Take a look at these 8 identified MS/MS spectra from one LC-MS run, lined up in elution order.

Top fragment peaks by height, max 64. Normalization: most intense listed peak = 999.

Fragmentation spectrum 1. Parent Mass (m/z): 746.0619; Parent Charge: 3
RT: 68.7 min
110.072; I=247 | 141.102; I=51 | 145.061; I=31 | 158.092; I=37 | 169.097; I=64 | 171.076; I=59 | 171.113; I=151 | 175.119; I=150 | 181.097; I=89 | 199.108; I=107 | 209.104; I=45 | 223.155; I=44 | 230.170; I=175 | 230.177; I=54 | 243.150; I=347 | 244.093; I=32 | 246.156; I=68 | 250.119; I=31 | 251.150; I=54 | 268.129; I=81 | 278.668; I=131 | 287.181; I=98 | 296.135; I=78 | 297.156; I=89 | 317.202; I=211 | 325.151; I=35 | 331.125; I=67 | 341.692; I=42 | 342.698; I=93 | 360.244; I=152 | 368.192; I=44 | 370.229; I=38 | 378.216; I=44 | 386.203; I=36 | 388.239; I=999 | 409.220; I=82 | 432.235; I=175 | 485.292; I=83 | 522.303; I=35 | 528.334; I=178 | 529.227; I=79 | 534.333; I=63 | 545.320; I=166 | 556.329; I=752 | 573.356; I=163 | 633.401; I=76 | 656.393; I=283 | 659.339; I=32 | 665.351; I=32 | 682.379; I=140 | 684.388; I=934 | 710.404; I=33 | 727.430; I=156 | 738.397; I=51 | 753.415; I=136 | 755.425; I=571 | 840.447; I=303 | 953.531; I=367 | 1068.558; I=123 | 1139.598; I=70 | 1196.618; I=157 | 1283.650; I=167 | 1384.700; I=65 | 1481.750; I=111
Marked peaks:
y1 +R	175.12
y2 +A	246.16
y3 +W	432.24
y4 +L	545.32
y5 +H	682.38
y5^2+	341.69
y6 +A	753.42
y7 +S	840.45
y9 +DL	1068.56
y10 +A	1139.60
y11 +G	1196.62
y13 +TS	1384.70
y14 +P	1481.75
b1 +[TMT6plex]-S	317.20
b2 +A	388.24
b3 +P	485.29
b4 +A	556.33
b5 +Q	684.39
b6 +A	755.43
b8 +PT	953.53
b12	1283.65
y1-17	158.09
y5-17	665.35
b2-18	370.23
b6-17	738.40
a2	360.24
a4	528.33
a5	656.39
a6	727.43
internal AP-28	141.10
internal SG	145.06
internal AP	169.10
internal PT-28	171.11
internal PT-18	181.10
internal PT	199.11
internal AH	209.10
internal HL-28	223.16
internal GAD	244.09
internal HL	251.15
internal SAH	296.14
internal PAQ	297.16
internal SGAD	331.13
internal APAQ	368.19
internal LSAH	409.22
internal PTSGAD	529.23
imm(H)	110.07
cleaved tag	230.17
Possible sequences:
* [TMT6plex]-SAPAQAPTSGADLSAHLWAR - 99%
Chemical formula: C95[13C]4H155N28[15N]O30
Intensity explained: 85%
Precursor neutral mass: 2235.164 Da

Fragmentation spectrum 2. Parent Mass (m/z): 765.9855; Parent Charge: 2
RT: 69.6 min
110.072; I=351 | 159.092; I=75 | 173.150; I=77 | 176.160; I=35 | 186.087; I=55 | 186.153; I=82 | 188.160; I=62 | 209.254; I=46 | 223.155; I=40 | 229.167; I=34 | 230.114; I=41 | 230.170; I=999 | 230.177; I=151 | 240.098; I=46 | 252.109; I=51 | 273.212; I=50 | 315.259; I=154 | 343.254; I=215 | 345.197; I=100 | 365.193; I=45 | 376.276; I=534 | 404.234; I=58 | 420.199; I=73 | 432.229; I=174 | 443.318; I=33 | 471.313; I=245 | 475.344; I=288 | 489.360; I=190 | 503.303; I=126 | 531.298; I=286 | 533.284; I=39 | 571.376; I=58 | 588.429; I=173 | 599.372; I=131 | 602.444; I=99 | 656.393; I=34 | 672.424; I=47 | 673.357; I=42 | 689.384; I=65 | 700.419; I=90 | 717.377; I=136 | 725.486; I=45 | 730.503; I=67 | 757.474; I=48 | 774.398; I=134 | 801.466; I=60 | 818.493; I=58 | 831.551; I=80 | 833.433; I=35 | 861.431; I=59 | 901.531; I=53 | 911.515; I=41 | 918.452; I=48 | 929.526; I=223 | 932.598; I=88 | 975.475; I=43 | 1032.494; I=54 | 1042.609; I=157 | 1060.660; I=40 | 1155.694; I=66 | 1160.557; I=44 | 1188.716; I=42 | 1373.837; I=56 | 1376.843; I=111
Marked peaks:
y1 +K[TMT6plex]	376.28
y2 +I	489.36
y3 +L	602.44
y4 +Q	730.50
y5 +T	831.55
y6 +T	932.60
y7 +Q	1060.66
y8 +Q	1188.72
b1 +[TMT6plex]-L	343.25
b2 +Q	471.31
b3 +Q	599.37
b4 +T	700.42
b5 +T	801.47
b6 +Q	929.53
b7 +L	1042.61
b8 +I	1155.69
b6-18	911.52
a1	315.26
a2	443.32
a3	571.38
a4	672.42
a6	901.53
prec-17^2+	757.47
cleaved tag	230.17
Possible sequences:
* [TMT6plex]-LQQTTQLIK[TMT6plex] - 99%
Chemical formula: C63[13C]8H125N15[15N]2O19
Intensity explained: 52%
Precursor neutral mass: 1529.956 Da

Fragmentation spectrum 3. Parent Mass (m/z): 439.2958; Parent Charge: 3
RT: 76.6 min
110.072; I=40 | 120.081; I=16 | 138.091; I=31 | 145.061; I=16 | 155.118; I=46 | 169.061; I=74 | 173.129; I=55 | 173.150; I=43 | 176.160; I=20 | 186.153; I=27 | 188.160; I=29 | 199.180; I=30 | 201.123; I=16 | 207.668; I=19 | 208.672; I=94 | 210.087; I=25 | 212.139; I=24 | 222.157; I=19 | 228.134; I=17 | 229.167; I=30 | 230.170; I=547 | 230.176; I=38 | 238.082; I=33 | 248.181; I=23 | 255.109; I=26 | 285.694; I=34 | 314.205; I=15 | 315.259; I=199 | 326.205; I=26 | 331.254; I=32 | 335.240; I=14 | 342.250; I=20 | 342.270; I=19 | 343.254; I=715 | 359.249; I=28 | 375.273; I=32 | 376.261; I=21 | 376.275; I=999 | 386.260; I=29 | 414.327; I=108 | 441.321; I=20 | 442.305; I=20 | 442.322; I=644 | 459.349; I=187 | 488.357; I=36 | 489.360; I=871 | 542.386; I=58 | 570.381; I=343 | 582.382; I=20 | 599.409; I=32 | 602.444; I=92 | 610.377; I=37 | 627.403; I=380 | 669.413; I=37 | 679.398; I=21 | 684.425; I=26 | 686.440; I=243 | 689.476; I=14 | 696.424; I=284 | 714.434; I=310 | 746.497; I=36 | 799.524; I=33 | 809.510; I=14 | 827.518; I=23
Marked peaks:
y1 +K[TMT6plex]	376.28
y2 +L	489.36
y3 +I	602.44
y4 +S	689.48
y5 +G	746.50
b1 +[TMT6plex]-L	343.25
b2 +V	442.32
b3 +Q	570.38
b4 +G	627.40
b5 +S	714.43
b6 +I	827.52
y1-17	359.25
b4-17	610.38
b5-18	696.42
b6-18	809.51
a1	315.26
a2	414.33
a3	542.39
a4	599.41
a5	686.44
a6	799.52
internal GS	145.06
internal SI-28	173.13
internal SI	201.12
internal VQ	228.13
internal SIL	314.21
cleaved tag	230.17
Possible sequences:
* [TMT6plex]-LVQGSILK[TMT6plex] - 99%
Chemical formula: C55[13C]8H112N12[15N]2O15
Intensity explained: 83%
Precursor neutral mass: 1314.866 Da

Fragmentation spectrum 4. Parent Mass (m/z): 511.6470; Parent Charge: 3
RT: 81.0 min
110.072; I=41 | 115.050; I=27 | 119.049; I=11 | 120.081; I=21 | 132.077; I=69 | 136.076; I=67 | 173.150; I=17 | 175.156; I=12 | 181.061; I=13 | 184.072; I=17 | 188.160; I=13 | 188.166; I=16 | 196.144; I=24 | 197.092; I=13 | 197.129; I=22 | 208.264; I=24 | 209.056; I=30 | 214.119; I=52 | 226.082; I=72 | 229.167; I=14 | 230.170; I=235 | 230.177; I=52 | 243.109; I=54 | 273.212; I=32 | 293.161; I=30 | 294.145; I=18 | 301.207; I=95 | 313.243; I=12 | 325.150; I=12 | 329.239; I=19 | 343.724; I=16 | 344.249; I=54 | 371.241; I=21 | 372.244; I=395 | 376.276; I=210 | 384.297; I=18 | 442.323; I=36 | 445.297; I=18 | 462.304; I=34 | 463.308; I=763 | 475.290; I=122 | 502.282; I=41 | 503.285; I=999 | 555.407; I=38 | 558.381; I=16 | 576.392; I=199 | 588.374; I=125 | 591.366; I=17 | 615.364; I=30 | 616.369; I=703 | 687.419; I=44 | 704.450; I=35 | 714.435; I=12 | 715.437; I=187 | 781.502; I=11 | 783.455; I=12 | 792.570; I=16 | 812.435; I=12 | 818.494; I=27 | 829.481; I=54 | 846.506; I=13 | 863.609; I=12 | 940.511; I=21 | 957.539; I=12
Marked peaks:
y1 +K[TMT6plex]	376.28
y2 +S	463.31
y3 +L	576.39
y4 +Q	704.45
y5 +N	818.49
b1 +[TMT6plex]-A	301.21
b2 +A	372.24
b3 +M	503.29
b4 +I	616.37
b5 +V	715.44
b6 +N	829.48
b7 +Q	957.54
y2-18	445.30
y3-18	558.38
y4-17	687.42
y4-18^2+	343.72
b7-17	940.51
a1	273.21
a2	344.25
a3	475.29
a4	588.37
internal VN	214.12
internal NQ	243.11
cleaved tag	230.17
Possible sequences:
* [TMT6plex]-AAMIVNQLSK[TMT6plex] - 99%
Chemical formula: C62[13C]8H123N15[15N]2O18S
Intensity explained: 82%
Precursor neutral mass: 1531.919 Da

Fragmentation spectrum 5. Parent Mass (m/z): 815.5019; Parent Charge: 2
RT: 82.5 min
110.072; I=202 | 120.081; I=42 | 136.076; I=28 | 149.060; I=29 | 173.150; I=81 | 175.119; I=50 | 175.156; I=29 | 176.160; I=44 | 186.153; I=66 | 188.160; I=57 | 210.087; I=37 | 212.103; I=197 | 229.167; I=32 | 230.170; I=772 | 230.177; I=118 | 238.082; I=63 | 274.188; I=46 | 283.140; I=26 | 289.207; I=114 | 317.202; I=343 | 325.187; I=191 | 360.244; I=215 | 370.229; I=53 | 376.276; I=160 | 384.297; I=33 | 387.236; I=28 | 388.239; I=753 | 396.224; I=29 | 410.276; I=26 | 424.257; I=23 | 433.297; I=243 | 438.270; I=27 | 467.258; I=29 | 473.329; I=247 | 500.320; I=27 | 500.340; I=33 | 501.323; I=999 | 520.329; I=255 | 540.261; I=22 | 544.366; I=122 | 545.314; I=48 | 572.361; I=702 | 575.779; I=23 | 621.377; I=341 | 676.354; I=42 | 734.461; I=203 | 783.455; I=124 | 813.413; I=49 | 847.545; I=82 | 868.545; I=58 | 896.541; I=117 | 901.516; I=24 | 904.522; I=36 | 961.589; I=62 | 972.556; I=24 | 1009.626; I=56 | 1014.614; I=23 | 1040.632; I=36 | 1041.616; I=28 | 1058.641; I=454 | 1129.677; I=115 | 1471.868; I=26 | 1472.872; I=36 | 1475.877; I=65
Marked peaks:
y1 +K[TMT6plex]	376.28
y2 +G	433.30
y3 +S	520.33
y4 +T	621.38
y5 +L	734.46
y6 +L	847.55
y7 +N	961.59
y8 +P	1058.64
y9 +A	1129.68
b1 +[TMT6plex]-S	317.20
b2 +A	388.24
b3 +L	501.32
b4 +A	572.36
b6 +PN	783.46
b7 +L	896.54
b8 +L	1009.63
y8-18	1040.63
y8-17	1041.62
b2-18	370.23
a1	289.21
a2	360.24
a3	473.33
a4	544.37
a7	868.55
internal PN	212.10
internal APN	283.14
internal PNL	325.19
internal LAPN	396.22
internal PNLL	438.27
cleaved tag	230.17
Possible sequences:
* [TMT6plex]-SALAPNLLTSGK[TMT6plex] - 99%
Chemical formula: C67[13C]8H130N16[15N]2O21
Intensity explained: 82%
Precursor neutral mass: 1628.989 Da

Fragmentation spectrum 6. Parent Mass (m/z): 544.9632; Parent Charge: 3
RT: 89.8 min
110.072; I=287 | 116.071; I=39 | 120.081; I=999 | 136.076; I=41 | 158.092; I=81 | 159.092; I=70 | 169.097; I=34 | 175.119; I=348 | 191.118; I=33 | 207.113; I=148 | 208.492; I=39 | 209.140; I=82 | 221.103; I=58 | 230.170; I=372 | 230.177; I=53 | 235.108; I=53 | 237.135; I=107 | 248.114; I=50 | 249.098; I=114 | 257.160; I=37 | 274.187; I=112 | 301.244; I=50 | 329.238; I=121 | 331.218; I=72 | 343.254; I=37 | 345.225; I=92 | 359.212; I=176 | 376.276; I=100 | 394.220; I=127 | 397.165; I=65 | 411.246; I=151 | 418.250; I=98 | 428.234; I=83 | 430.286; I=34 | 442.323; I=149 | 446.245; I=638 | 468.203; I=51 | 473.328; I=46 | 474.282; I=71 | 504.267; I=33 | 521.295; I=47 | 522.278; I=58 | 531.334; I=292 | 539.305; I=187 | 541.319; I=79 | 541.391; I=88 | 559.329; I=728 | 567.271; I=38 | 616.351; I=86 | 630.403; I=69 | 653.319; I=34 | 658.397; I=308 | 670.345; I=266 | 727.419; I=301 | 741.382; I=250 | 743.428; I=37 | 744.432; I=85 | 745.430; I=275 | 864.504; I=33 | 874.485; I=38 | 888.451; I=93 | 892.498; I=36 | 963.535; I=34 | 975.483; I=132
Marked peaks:
y1 +R	175.12
y2 +V	274.19
y3 +H	411.25
y4 +Q	539.31
y5 +M	670.35
y6 +A	741.38
y7 +F	888.45
y8 +S	975.48
b1 +[TMT6plex]-E	359.21
b2 +S	446.25
b3 +L	559.33
b4 +V	658.40
b5 +S	745.43
b6 +F	892.50
b7 +A	963.54
y1-17	158.09
y2-17	257.16
y3-17	394.22
y4-18	521.30
y4-17	522.28
y5-17	653.32
b2-18	428.23
b3-18	541.32
b5-18	727.42
b6-18	874.49
a1	331.22
a2	418.25
a3	531.33
a4	630.40
a6	864.50
internal SF-28	207.11
internal HV-28	209.14
internal SF	235.11
internal HV	237.14
internal MQH	397.17
internal AMQH	468.20
imm(H)	110.07
imm(F)	120.08
cleaved tag	230.17
Possible sequences:
* [TMT6plex]-ESLVSFAMQHVR - 99%
Chemical formula: C69[13C]4H118N19[15N]O20S
Intensity explained: 82%
Precursor neutral mass: 1631.868 Da

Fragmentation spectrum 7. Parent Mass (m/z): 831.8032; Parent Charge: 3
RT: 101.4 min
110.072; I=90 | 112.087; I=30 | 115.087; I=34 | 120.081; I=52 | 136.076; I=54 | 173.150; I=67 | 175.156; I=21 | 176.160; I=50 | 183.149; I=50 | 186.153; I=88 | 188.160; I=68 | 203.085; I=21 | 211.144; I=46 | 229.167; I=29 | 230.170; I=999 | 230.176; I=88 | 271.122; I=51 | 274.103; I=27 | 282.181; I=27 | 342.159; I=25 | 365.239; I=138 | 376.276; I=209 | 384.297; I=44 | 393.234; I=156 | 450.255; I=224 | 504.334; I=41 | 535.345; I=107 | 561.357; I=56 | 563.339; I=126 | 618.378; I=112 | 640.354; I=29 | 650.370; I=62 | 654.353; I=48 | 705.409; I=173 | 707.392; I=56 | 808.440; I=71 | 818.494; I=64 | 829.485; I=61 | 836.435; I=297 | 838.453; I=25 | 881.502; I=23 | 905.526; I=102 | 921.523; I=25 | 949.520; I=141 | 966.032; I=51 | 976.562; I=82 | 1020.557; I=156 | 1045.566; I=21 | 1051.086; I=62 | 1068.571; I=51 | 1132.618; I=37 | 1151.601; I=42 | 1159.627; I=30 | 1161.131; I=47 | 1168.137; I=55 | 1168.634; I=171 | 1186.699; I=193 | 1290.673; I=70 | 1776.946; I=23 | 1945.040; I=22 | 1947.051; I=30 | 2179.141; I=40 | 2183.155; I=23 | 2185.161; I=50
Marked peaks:
y1 +K[TMT6plex]	376.28
y2 +Q	504.33
y3 +G	561.36
y4 +G	618.38
y5 +S	705.41
y6 +L	818.49
y7 +S	905.53
y8 +A	976.56
y10 +PL	1186.70
y14^2+	829.49
y17^2+ +SGE	966.03
y19^2+ +GI	1051.09
b1 +[TMT6plex]-Y	393.23
b2 +G	450.26
b3 +I	563.34
b4 +S	650.37
b5 +G	707.39
b6 +E	836.44
b7 +L	949.52
b8 +A	1020.56
b9 +M	1151.60
b10^2+ +R	654.35
b14^2+	838.45
b10-17	1290.67
a1	365.24
a3	535.35
a6	808.44
a7	921.52
internal PL-28	183.15
internal AM	203.09
internal PL	211.14
internal SGE	274.10
internal PLA	282.18
imm(R-17)	112.09
imm(Y)	136.08
cleaved tag	230.17
Possible sequences:
* [TMT6plex]-YGISGELAMRPLASLSGGQK[TMT6plex] - 99%
Chemical formula: C104[13C]8H187N27[15N]2O32S
Intensity explained: 76%
Precursor neutral mass: 2492.388 Da

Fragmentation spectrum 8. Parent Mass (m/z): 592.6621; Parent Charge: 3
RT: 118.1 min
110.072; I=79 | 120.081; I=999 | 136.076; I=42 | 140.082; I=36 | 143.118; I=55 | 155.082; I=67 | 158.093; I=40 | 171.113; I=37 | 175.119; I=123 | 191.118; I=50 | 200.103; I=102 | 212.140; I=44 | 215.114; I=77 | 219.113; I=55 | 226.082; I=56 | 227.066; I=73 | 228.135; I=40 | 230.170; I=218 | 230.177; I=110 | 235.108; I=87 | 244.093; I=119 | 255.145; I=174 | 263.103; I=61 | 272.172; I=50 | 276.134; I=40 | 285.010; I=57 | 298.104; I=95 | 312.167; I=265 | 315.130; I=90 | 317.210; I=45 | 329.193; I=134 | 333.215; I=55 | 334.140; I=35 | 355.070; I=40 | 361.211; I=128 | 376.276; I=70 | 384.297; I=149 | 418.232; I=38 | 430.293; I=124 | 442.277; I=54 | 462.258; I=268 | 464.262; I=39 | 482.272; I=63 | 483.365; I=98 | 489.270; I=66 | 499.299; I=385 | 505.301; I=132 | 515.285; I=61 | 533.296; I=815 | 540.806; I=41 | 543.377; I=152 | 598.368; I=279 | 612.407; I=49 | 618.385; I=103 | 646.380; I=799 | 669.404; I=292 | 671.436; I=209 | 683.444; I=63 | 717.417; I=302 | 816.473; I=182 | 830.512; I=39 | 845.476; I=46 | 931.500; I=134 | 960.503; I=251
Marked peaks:
y1 +R	175.12
y2 +P	272.17
y3 +G	329.19
y4 +L	442.28
y5 +G	499.30
y6 +V	598.37
y7 +A	669.40
y8 +F	816.47
y9 +D	931.50
b1 +[TMT6plex]-M	361.21
b2 +T	462.26
b3 +A	533.30
b4 +L	646.38
b5 +A	717.42
b6 +Q	845.48
b7 +D	960.50
y1-17	158.09
y2-17	255.15
y3-17	312.17
y5-17	482.27
b3-18	515.29
a1	333.22
a3	505.30
a4	618.39
internal AV-28	143.12
internal GP	155.08
internal AV	171.11
internal FA-28	191.12
internal AQ	200.10
internal FA	219.11
internal AVG	228.14
internal DF-28	235.11
internal QD	244.09
internal DF	263.10
internal AQD	315.13
internal DFA	334.14
imm(F)	120.08
cleaved tag	230.17
Possible sequences:
* [TMT6plex]-MTALAQDFAVGLGPR - 99%
Chemical formula: C76[13C]4H131N20[15N]O22S
Intensity explained: 79%
Precursor neutral mass: 1774.964 Da

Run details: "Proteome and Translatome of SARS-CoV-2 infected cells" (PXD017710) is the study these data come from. Organism of origin: Homo sapiens. Sample conditions: run type: fraction series; material: cells; fraction: 7. Digestion: trypsin. Run on Q Exactive HF, fragmented with HCD.